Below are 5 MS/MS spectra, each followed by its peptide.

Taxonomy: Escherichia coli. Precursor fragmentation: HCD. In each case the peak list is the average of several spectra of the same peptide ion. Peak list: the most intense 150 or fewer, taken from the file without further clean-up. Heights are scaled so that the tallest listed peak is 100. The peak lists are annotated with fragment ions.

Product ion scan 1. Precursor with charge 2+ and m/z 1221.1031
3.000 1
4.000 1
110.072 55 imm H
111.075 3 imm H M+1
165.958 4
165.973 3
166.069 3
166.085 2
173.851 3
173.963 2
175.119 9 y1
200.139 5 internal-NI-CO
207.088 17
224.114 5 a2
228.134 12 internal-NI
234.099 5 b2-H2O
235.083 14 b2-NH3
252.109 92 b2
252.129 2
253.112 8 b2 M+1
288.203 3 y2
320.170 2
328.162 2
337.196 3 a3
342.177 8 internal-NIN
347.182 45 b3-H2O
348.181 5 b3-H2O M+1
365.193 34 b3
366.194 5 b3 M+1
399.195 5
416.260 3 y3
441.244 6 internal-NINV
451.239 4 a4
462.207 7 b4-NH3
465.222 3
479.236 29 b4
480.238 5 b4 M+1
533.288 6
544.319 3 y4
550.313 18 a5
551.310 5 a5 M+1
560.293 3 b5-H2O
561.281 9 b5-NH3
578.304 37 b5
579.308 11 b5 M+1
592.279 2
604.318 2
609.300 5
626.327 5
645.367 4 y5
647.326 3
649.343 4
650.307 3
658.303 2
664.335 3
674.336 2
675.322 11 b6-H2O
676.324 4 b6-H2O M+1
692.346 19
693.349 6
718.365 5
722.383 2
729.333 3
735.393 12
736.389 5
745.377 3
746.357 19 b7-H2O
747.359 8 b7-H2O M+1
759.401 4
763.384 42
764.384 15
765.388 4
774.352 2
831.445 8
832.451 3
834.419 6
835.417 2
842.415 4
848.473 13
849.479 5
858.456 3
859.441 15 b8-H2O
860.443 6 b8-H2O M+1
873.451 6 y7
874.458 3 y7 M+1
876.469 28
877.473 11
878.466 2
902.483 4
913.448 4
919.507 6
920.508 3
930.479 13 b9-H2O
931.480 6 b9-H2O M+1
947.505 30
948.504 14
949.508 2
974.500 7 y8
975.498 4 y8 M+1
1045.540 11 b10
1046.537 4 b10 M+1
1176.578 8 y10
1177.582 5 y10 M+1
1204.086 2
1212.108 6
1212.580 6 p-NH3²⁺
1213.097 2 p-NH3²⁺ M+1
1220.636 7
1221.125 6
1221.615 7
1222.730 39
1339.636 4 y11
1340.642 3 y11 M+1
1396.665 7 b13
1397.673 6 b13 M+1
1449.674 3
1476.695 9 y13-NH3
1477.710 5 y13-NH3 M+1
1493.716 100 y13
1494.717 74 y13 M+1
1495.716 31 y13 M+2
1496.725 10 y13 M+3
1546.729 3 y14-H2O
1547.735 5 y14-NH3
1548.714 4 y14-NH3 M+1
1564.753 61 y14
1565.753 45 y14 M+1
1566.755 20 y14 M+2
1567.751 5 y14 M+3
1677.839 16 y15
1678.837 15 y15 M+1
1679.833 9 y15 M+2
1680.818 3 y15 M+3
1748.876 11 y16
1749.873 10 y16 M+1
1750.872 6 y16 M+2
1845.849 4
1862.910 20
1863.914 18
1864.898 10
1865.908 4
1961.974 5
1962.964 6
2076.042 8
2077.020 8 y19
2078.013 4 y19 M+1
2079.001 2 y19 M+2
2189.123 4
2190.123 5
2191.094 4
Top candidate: HNINVN[Deamidated]AIAPGYMATNNTQQLR (98%)
Molecular formula: C103H165N33O34S
Organism: Escherichia coli

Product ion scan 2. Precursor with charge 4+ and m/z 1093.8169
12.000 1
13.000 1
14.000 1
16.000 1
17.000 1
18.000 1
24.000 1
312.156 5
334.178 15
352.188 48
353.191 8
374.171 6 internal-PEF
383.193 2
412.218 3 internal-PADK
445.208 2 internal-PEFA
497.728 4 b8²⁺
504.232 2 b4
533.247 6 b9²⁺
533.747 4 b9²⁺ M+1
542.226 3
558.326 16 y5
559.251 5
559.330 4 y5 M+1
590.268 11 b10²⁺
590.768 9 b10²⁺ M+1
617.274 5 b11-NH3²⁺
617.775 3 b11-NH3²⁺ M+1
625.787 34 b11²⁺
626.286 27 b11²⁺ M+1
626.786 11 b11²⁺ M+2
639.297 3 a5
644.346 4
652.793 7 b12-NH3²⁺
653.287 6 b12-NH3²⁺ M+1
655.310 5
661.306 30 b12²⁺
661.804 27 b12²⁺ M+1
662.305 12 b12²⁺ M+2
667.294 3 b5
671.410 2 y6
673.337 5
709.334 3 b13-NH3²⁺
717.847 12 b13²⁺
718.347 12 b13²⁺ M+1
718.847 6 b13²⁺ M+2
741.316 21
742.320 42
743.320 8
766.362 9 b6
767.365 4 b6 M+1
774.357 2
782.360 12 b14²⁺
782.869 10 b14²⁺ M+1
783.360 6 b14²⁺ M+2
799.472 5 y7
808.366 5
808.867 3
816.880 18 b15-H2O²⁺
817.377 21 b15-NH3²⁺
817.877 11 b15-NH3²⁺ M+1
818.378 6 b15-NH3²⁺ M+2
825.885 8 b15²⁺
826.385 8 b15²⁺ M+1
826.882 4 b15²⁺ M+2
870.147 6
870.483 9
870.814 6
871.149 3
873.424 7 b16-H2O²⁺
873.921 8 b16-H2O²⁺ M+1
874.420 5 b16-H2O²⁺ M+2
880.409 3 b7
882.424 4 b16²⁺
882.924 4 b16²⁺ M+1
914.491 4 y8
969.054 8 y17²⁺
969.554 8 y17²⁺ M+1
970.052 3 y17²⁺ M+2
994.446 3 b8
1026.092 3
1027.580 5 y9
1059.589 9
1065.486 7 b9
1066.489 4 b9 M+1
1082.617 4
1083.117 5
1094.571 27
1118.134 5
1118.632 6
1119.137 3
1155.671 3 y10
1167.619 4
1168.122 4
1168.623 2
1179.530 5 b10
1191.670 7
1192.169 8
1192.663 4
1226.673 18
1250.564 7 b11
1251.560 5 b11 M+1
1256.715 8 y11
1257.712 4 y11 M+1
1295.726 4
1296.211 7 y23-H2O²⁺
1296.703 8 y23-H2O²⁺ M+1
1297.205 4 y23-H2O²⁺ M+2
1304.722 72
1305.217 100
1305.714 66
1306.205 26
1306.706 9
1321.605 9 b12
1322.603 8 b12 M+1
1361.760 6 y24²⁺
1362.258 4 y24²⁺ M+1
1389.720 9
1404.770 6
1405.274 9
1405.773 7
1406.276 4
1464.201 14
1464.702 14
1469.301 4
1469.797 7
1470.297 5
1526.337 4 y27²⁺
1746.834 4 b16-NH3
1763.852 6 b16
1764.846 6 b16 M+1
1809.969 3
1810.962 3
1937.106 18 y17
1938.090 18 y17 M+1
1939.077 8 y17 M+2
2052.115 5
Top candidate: HHQTYVNNANAALESLPEFAN[Deamidated]LPVEELITKLDQLPADKK (99%)
Molecular formula: C195H307N51O63
Organism: Escherichia coli

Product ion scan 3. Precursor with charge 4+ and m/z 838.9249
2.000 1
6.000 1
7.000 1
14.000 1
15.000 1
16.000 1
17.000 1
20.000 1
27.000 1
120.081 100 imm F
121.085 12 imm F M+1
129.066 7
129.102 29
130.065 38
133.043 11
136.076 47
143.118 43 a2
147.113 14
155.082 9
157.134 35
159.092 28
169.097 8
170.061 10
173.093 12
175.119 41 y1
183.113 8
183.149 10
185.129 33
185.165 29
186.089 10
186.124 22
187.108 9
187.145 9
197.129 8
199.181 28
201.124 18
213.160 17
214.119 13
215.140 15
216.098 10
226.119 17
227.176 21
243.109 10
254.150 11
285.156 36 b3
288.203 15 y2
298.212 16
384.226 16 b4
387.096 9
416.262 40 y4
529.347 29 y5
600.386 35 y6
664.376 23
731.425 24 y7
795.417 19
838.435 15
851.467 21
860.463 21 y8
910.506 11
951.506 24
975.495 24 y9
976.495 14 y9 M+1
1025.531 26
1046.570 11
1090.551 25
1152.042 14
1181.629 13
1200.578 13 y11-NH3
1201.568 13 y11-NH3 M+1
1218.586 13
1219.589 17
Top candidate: GLNVM[Oxidation]QNLLTAHPDVQAVFAQNDEMALGALR (90%)
Molecular formula: C144H234N42O46S2
Organism: Escherichia coli

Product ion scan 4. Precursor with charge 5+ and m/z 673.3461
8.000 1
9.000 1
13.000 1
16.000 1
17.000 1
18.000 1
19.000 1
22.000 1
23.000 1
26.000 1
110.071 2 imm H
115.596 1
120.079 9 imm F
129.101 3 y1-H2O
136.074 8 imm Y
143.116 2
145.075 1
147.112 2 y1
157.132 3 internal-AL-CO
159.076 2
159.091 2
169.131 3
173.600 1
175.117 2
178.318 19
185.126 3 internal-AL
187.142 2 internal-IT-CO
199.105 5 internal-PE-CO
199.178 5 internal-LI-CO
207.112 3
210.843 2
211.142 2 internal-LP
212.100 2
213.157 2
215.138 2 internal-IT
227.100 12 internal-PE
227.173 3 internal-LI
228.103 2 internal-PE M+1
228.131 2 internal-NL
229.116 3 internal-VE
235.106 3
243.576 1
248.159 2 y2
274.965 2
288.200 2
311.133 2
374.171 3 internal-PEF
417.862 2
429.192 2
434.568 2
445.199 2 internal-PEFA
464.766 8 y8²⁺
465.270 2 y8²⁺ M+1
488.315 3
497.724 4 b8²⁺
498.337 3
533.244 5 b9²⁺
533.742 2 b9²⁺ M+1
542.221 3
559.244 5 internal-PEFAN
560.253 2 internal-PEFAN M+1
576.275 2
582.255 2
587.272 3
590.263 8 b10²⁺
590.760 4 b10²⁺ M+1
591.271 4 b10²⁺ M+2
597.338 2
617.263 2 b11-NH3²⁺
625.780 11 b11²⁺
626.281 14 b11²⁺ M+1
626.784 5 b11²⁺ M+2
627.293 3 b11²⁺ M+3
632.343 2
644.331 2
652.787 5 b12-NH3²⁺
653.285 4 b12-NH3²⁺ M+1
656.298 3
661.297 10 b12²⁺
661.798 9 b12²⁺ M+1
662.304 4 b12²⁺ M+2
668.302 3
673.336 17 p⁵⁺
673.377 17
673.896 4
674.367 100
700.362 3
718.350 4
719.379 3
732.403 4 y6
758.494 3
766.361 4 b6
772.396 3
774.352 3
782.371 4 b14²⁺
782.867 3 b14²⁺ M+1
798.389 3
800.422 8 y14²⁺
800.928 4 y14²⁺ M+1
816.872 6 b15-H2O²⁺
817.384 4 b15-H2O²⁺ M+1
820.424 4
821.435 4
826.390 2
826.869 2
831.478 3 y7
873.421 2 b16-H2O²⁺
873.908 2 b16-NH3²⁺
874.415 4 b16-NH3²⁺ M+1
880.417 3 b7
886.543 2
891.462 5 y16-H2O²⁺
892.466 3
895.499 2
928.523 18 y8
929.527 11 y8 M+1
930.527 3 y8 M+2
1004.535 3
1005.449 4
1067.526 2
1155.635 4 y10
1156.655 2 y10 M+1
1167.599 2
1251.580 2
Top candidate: HHQTYVNNANAALESLPEFANLPVEELITK (99%)
Molecular formula: C150H232N40O48
Organism: Escherichia coli

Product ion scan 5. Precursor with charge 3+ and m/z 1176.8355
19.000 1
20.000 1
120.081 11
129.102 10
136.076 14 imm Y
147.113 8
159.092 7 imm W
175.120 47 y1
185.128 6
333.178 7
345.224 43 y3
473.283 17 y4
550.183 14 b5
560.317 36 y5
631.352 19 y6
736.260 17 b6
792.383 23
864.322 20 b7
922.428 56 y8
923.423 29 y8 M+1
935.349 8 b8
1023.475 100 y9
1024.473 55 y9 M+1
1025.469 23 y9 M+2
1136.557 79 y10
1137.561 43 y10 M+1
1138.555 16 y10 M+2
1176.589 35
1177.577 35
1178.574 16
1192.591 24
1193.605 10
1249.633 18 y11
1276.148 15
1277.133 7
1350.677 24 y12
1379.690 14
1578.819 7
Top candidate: GSM[Oxidation]EEWQAMGVMN[Deamidated]YEMESATLLTMC[Carbamidomethyl]ASQGLR (90%)
Molecular formula: C145H230N38O52S6
Organism: Escherichia coli